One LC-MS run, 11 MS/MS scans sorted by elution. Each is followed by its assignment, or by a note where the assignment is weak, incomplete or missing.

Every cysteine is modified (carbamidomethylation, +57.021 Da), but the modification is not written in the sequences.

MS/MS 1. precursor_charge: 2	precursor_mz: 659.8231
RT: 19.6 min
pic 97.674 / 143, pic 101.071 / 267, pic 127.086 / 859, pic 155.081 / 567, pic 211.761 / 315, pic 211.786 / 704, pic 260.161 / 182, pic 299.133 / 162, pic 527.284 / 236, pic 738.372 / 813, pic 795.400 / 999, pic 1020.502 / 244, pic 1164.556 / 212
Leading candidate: GPSGPQGPGGPP[Oxidation]GP[Oxidation]K
Assignment confidence: very low
Next best: none close
Peaks accounted for:
m/z 101.07: immonium Q
m/z 127.09: a2
m/z 155.08: b2
m/z 260.16: y2
m/z 299.13: b4
m/z 527.28: y5
m/z 738.37: y8
m/z 795.40: y9
m/z 1020.50: y11
m/z 1164.56: y13

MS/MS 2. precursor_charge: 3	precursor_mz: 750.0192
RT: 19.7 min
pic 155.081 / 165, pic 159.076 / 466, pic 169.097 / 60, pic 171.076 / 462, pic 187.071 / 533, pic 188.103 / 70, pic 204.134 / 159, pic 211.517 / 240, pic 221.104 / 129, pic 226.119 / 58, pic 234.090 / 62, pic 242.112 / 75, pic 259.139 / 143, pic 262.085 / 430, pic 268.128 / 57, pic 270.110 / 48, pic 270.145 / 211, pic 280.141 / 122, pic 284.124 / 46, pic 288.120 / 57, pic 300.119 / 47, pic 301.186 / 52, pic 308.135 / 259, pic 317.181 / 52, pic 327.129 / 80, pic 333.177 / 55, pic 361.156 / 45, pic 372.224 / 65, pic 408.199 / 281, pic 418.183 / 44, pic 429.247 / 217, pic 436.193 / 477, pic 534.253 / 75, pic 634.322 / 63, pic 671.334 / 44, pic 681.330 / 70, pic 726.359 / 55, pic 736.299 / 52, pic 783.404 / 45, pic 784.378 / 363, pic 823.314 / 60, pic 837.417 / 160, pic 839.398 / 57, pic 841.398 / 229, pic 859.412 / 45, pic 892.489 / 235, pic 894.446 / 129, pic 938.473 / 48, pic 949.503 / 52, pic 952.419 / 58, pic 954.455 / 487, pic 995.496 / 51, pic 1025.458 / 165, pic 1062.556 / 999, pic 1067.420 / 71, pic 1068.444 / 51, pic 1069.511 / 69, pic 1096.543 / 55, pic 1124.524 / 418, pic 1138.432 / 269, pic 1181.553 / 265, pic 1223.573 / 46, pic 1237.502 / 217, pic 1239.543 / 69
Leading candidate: GETGPAGRP[Oxidation]GEVGP[Oxidation]P[Oxidation]GP[Oxidation]P[Oxidation]GPAGEK
Assignment confidence: medium
Next best: GETGPAGRP[Oxidation]GEVGP[Oxidation]P[Oxidation]GP[Oxidation]PGP[Oxidation]AGEK, very low
Peaks accounted for, assuming the first:
m/z 159.08: a2
m/z 187.07: b2
m/z 226.12: internal GPA
m/z 268.13: internal P[Oxidation]GP
m/z 270.11: b3-H2O
m/z 270.15: internal VGP[Oxidation]
m/z 284.12: internal GP[Oxidation]P[Oxidation]
m/z 288.12: b3
m/z 300.12: internal P[Oxidation]GE
m/z 327.13: b4-H2O
m/z 333.18: y3
m/z 534.25: y11++
m/z 671.33: y7
m/z 726.36: b8
m/z 784.38: y8
m/z 839.40: b9
m/z 841.40: y9
m/z 859.41: y18-H2O++
m/z 954.46: y10
m/z 1025.46: b11
m/z 1096.54: a12
m/z 1124.52: b12
m/z 1181.55: b13
m/z 1223.57: y13

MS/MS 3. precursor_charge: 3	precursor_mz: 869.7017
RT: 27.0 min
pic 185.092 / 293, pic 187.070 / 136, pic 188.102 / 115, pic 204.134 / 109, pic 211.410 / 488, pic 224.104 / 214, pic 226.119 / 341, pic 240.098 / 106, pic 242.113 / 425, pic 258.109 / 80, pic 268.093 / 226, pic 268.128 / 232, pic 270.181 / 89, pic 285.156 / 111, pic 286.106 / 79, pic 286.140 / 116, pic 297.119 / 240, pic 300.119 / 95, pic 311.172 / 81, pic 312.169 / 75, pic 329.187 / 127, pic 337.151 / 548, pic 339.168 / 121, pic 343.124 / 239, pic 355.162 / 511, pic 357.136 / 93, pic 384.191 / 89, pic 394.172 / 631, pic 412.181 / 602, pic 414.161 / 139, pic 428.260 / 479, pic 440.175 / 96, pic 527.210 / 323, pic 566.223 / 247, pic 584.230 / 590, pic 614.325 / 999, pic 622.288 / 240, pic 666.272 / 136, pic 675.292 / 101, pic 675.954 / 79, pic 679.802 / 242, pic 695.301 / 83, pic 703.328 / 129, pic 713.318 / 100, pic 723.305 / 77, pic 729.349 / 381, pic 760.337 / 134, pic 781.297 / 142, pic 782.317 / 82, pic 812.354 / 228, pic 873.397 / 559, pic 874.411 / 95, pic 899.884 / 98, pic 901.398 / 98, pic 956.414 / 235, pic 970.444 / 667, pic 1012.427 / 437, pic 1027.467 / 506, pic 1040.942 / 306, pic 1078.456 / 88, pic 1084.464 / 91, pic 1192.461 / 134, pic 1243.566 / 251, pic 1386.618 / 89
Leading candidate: GDP[Oxidation]GPSGP[Oxidation]P[Oxidation]GPP[Oxidation]GDDGERGDDGEVGPR
Assignment confidence: very low
Next best: GDP[Oxidation]GPSGPP[Oxidation]GP[Oxidation]P[Oxidation]GDDGERGDDGEVGPR, very low
Peaks accounted for, assuming the first:
m/z 224.10: internal GPS-H2O
m/z 242.11: internal GPS
m/z 258.11: a3
m/z 268.09: b3-H2O
m/z 268.13: internal P[Oxidation]GP
m/z 286.11: b3
m/z 286.14: internal GEV
m/z 312.17: y3-NH3
m/z 329.19: y3
m/z 343.12: b4
m/z 355.16: internal P[Oxidation]GPS
m/z 412.18: a5
m/z 428.26: y4
m/z 440.18: b5
m/z 527.21: b6
m/z 566.22: b7-H2O
m/z 584.23: b7
m/z 614.33: y6
m/z 622.29: y12++
m/z 679.80: y13++
m/z 729.35: y7
m/z 901.40: y9
m/z 1012.43: y20++
m/z 1040.94: y21++
m/z 1084.46: y22++
m/z 1243.57: y12

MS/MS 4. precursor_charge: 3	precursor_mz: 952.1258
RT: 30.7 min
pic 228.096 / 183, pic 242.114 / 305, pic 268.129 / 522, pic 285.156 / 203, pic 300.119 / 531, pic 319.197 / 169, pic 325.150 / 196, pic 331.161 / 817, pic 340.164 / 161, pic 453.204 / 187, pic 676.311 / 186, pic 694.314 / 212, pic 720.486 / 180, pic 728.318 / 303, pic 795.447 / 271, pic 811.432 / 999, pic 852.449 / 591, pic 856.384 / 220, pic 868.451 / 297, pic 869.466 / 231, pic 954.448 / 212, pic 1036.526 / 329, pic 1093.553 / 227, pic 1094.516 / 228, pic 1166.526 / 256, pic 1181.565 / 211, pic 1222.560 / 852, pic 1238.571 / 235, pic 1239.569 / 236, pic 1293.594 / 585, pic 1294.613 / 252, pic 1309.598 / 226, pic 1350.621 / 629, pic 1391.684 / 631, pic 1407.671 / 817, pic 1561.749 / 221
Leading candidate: GAP[Oxidation]GEKGEGGPP[Oxidation]GVAGPP[Oxidation]GGSGPAGP[Oxidation]P[Oxidation]GPQGVK
Assignment confidence: very low
Next best: GAP[Oxidation]GEKGEGGPP[Oxidation]GVAGPP[Oxidation]GGSGPAGPP[Oxidation]GP[Oxidation]QGVK, very low
Peaks accounted for, assuming the first:
m/z 228.10: internal P[Oxidation]GG
m/z 242.11: b3
m/z 268.13: internal GPP[Oxidation]
m/z 285.16: internal QGV
m/z 300.12: internal P[Oxidation]GE
m/z 325.15: internal GGPP[Oxidation]
m/z 453.20: internal P[Oxidation]GPQG
m/z 811.43: y8
m/z 856.38: b10
m/z 868.45: y9
m/z 1036.53: y11
m/z 1093.55: y12
m/z 1222.56: b14
m/z 1293.59: b15
m/z 1294.61: y15
m/z 1350.62: b16
m/z 1407.67: y16
m/z 1561.75: y18

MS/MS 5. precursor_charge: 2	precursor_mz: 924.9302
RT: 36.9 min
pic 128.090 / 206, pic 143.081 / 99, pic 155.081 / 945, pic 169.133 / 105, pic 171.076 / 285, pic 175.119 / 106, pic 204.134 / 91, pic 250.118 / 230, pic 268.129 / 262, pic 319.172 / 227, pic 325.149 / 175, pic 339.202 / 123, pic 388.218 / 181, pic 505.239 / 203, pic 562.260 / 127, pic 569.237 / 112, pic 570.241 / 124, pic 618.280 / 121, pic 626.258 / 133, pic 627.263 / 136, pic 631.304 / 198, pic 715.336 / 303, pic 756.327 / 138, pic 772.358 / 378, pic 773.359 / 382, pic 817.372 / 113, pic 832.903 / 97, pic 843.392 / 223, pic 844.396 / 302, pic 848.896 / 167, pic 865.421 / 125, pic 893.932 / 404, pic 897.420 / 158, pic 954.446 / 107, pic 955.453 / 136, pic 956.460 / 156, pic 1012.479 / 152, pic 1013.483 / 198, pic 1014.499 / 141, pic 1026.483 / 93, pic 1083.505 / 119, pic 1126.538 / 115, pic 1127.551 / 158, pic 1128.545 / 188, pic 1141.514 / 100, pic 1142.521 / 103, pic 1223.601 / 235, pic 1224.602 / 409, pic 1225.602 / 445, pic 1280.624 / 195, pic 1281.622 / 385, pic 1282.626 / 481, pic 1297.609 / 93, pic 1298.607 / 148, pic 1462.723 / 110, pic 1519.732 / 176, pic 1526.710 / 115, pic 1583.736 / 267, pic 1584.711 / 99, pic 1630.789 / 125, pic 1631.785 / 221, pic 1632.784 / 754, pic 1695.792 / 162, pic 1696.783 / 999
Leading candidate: GPP[Oxidation]GPM[Oxidation]GPP[Oxidation]GLAGPP[Oxidation]GESGR
Assignment confidence: low
Next best: GPP[Oxidation]GP[Oxidation]MGPP[Oxidation]GLAGPP[Oxidation]GESGR, very low
Peaks accounted for, assuming the first:
m/z 155.08: b2
m/z 175.12: y1
m/z 250.12: b3-H2O
m/z 268.13: b3
m/z 319.17: y3
m/z 325.15: b4
m/z 339.20: internal LAGP
m/z 505.24: y5
m/z 562.26: b7-CH4SO
m/z 569.24: b6
m/z 618.28: y6
m/z 626.26: b7
m/z 715.34: y7
m/z 772.36: y8
m/z 843.39: y9
m/z 1126.54: y12
m/z 1223.60: y13
m/z 1280.62: y14

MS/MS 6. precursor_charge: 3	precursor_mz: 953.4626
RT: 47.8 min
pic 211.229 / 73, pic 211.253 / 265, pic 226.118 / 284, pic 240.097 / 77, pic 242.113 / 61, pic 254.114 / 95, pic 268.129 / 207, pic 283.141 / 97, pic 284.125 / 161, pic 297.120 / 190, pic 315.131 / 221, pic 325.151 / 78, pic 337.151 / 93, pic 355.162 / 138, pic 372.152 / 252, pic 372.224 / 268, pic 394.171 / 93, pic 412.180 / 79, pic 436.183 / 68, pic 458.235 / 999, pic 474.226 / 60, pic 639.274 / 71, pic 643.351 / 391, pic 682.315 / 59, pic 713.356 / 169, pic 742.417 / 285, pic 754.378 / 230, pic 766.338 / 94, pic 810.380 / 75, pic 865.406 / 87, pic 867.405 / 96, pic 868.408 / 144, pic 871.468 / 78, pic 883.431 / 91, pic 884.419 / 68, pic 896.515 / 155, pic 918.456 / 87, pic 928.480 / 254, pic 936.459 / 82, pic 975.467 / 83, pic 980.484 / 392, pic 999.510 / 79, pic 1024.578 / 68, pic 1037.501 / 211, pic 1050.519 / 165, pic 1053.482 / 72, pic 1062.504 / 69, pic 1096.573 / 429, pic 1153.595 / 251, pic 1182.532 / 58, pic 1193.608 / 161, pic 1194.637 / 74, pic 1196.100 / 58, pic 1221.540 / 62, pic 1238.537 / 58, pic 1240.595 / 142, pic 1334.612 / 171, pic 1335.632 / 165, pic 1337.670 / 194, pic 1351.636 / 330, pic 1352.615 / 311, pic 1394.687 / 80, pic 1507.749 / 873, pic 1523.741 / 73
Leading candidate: GEQGPP[Oxidation]GPP[Oxidation]GFQGLP[Oxidation]GPSGPAGEVGKPGER
Assignment confidence: medium
Next best: none close
Peaks accounted for:
m/z 226.12: internal GPA
m/z 242.11: internal GPS
m/z 268.13: internal GPP[Oxidation]
m/z 283.14: internal QGP
m/z 284.13: internal PGE
m/z 297.12: b3-H2O
m/z 315.13: b3
m/z 325.15: internal GPP[Oxidation]G
m/z 355.16: internal P[Oxidation]GPS
m/z 372.15: b4
m/z 412.18: internal EQGP
m/z 458.24: y4
m/z 639.27: b7
m/z 643.35: y6
m/z 742.42: y7
m/z 754.38: y16++
m/z 871.47: y8
m/z 928.48: y9
m/z 999.51: y10
m/z 1053.48: b11
m/z 1096.57: y11
m/z 1153.60: y12
m/z 1221.54: b13-NH3
m/z 1238.54: b13
m/z 1240.60: b27-H2O++
m/z 1334.61: b14-NH3
m/z 1337.67: y14
m/z 1351.64: b14
m/z 1394.69: y15
m/z 1507.75: y16

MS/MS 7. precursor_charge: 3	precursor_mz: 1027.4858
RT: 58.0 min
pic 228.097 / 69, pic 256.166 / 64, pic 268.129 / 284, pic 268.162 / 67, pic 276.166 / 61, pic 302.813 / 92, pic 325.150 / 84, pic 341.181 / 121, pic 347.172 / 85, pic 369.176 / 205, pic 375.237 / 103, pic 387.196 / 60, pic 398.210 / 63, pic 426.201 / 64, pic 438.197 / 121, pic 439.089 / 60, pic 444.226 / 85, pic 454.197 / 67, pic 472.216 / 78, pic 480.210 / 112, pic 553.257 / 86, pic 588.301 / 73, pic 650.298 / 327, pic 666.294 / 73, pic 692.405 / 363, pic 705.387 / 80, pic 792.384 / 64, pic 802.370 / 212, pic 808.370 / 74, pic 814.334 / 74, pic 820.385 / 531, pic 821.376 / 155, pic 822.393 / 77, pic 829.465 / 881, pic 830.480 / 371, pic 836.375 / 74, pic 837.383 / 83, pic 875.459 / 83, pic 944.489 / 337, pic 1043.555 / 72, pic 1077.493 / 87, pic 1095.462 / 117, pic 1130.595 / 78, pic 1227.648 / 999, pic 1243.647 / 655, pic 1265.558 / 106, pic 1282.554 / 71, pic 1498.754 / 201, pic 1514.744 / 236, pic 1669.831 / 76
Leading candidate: GFP[Oxidation]GPP[Oxidation]GPDGLP[Oxidation]GSM[Oxidation]GPP[Oxidation]GTPSVDHGFLVTR
Assignment confidence: very low
Next best: GFP[Oxidation]GPP[Oxidation]GPDGLP[Oxidation]GSMGP[Oxidation]P[Oxidation]GTPSVDHGFLVTR, very low
Peaks accounted for, assuming the first:
m/z 268.13: internal P[Oxidation]GP
m/z 276.17: y2
m/z 325.15: internal GPP[Oxidation]G
m/z 341.18: internal GLP[Oxidation]G
m/z 369.18: internal PP[Oxidation]GT
m/z 375.24: y3
m/z 438.20: internal P[Oxidation]GPP[Oxidation]G
m/z 444.23: a5
m/z 472.22: b5
m/z 480.21: internal PP[Oxidation]GPD
m/z 553.26: internal P[Oxidation]GPDGL
m/z 692.41: y6
m/z 829.47: y7
m/z 944.49: y8
m/z 1043.56: y9
m/z 1130.60: y10
m/z 1227.65: y11
m/z 1498.75: y14

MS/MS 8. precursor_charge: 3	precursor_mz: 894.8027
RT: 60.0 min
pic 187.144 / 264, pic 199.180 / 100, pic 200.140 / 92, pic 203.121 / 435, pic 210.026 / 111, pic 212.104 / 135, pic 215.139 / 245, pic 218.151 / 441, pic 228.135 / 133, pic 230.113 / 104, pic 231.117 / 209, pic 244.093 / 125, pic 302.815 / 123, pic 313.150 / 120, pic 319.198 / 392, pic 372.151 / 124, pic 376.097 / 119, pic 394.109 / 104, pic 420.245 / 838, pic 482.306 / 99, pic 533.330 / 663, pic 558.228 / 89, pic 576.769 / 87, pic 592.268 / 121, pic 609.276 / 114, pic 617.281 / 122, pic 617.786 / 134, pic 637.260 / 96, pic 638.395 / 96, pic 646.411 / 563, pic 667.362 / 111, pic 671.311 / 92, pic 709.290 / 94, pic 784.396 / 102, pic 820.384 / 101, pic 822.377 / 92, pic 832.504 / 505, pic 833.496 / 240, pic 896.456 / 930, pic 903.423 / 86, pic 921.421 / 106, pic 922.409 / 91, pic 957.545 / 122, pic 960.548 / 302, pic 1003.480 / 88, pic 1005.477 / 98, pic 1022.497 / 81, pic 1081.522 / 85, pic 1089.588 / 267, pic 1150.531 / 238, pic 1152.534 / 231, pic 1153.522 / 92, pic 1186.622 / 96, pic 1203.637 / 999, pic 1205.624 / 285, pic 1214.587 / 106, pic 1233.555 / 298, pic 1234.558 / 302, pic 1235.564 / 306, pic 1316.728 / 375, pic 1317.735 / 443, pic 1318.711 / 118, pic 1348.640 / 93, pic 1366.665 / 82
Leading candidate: MVSHHN[Deamidated]LTTGATLINEQWLLTTAK as its M+2 isotope
Assignment confidence: fairly high
Next best: none close
Modified residues: deamidation on N6
Elemental formula: C118H190N32O37S
Monoisotopic mass: 2679.3690 Da
Residues the ladder does not order: M1-V2, S3-H5, N6-L7, T9-A11, T12-L13, A23-K24
Peaks accounted for:
m/z 187.14: internal LT-CO
m/z 200.14: y2-H2O
m/z 203.12: a2
m/z 212.10: internal TGA-H2O
m/z 215.14: internal LT
m/z 218.15: y2
m/z 228.14: internal IN
m/z 230.11: internal TGA
m/z 231.12: b2
m/z 244.09: internal NE
m/z 319.20: y3
m/z 372.15: internal NEQ
m/z 420.25: y4
m/z 533.33: y5
m/z 558.23: internal NEQW
m/z 592.27: b5
m/z 617.28: b12-H2O++
m/z 617.79: b12-NH3++
m/z 646.41: y6
m/z 820.38: b7
m/z 832.50: y7
m/z 903.42: b8-H2O
m/z 921.42: b8
m/z 960.55: y8
m/z 1089.59: y9
m/z 1150.53: b11
m/z 1186.62: y10-NH3
m/z 1203.64: y10
m/z 1233.56: b12-H2O
m/z 1234.56: b12-NH3
m/z 1235.56: b12-NH3 M+1
m/z 1316.73: y11
m/z 1317.74: y11 M+1

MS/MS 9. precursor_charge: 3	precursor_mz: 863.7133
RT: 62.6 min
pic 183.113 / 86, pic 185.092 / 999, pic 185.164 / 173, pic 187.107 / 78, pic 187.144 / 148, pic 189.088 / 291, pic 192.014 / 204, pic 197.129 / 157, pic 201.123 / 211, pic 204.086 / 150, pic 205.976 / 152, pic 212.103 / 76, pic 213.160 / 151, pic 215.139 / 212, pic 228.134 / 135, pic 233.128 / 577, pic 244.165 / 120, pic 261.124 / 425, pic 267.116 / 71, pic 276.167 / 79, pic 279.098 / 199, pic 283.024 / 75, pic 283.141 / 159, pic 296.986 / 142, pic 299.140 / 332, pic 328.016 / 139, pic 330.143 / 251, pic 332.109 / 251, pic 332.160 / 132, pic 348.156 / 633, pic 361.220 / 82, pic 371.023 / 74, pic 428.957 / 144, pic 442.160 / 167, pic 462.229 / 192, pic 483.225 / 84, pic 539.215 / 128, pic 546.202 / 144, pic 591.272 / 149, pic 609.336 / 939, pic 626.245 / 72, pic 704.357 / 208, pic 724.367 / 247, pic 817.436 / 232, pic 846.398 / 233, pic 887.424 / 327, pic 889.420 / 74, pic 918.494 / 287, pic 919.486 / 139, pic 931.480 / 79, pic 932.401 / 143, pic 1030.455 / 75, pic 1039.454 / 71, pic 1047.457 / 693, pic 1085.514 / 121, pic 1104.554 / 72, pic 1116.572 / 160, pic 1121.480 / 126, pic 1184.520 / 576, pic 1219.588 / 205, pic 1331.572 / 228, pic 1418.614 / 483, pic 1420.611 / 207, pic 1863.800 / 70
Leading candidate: SPYYN[Deamidated]VSDEISFHCYDGYTLR as its M+2 isotope
Assignment confidence: medium
Next best: SPYYNVSDEISFHCYDGYTLR as its M+3 isotope, very low
Protein match: Complement factor B (CFB, P00751)
Peaks accounted for, assuming the first:
m/z 185.09: b2
m/z 330.14: b3-H2O
m/z 332.11: internal SDE
m/z 348.16: b3
m/z 442.16: internal YYN[Deamidated]
m/z 539.22: internal PYYN[Deamidated]
m/z 609.34: y5
m/z 626.25: b5
m/z 724.37: y6
m/z 887.42: y7
m/z 1047.46: y8
m/z 1184.52: y9
m/z 1331.57: y10
m/z 1418.61: y11

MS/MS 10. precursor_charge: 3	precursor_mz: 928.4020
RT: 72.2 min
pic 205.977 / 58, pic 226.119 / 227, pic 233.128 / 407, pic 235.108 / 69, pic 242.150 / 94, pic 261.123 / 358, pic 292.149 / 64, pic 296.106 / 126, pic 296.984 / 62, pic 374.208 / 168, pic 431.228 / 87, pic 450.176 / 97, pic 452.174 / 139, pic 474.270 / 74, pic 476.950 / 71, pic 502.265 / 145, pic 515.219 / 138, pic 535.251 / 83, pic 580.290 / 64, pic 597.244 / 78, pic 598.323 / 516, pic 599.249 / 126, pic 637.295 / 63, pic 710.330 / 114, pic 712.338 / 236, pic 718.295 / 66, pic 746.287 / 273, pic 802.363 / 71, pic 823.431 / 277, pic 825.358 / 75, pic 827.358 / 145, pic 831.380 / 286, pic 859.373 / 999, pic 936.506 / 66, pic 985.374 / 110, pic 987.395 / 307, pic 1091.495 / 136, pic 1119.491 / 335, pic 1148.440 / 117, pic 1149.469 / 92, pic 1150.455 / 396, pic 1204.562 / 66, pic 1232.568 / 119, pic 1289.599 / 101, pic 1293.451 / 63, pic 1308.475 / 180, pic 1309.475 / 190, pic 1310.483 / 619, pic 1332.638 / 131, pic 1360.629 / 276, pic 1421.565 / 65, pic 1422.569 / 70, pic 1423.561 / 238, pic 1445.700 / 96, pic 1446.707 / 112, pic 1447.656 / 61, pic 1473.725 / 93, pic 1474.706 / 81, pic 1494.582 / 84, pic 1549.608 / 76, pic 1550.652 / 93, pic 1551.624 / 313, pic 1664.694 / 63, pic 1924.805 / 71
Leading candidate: GRADDCALPYLGAICYCDLFCN[Deamidated]R as its M+2 isotope
Assignment confidence: medium
Next best: none close
Peaks accounted for:
m/z 242.15: internal LGA
m/z 374.21: internal LPY
m/z 431.23: internal PYLG
m/z 450.18: y3
m/z 502.27: internal PYLGA
m/z 515.22: b5
m/z 597.24: y4
m/z 710.33: y5
m/z 718.30: a7
m/z 746.29: b7
m/z 825.36: y6
m/z 831.38: a8
m/z 859.37: b8
m/z 985.37: y7
m/z 1091.50: a10
m/z 1119.49: b10
m/z 1148.44: y8
m/z 1232.57: b11
m/z 1289.60: b12
m/z 1308.48: y9
m/z 1309.48: y9 M+1
m/z 1310.48: y9 M+2
m/z 1332.64: a13
m/z 1360.63: b13
m/z 1421.57: y10
m/z 1422.57: y10 M+1
m/z 1423.56: y10 M+2
m/z 1473.73: b14
m/z 1549.61: y12

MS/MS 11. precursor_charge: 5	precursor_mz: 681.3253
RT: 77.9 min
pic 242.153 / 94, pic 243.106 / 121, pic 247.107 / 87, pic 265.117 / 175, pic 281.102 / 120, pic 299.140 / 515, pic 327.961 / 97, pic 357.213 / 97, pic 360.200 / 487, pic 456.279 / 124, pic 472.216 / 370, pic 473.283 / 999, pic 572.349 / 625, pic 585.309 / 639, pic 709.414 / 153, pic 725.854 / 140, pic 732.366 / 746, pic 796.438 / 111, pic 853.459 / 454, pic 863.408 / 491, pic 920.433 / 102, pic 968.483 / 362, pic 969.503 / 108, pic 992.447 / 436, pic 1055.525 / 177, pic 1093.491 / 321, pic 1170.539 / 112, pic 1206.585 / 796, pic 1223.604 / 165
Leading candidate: AREDIFMETLKDIVEYYNDSN[Deamidated]GSHVLQGR as its M+2 isotope
Assignment confidence: fairly high
Next best: none close
Modified residues: deamidation on N21
Elemental formula: C147H226N40O51S
Monoisotopic mass: 3399.6041 Da
Protein match: Zinc-alpha-2-glycoprotein (AZGP1, P25311)
Residues the ladder does not order: A1-D4, K11-N18, Q27-R29
Peaks accounted for:
m/z 357.21: internal LKD
m/z 360.20: y3
m/z 456.28: internal KDIV
m/z 472.22: b4
m/z 473.28: y4
m/z 572.35: y5
m/z 585.31: b5
m/z 709.41: y6
m/z 732.37: b6
m/z 796.44: y7
m/z 853.46: y8
m/z 863.41: b7
m/z 968.48: y9
m/z 992.45: b8
m/z 1055.53: y10
m/z 1093.49: b9
m/z 1170.54: y11
m/z 1206.59: b10

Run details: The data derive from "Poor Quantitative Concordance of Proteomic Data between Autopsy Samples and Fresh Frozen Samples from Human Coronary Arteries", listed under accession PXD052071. The sample under study is from Homo sapiens. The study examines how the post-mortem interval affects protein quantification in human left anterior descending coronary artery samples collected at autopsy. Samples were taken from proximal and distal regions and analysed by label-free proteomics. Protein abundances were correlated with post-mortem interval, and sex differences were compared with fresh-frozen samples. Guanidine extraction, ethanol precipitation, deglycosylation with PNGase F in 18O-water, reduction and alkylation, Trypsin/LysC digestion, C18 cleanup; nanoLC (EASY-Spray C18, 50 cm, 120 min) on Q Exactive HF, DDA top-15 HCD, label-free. Sample conditions: material: left anterior descending coronary artery, distal segment. Peptides were produced with trypsin as the protease. Acquisition: HCD on Q Exactive HF.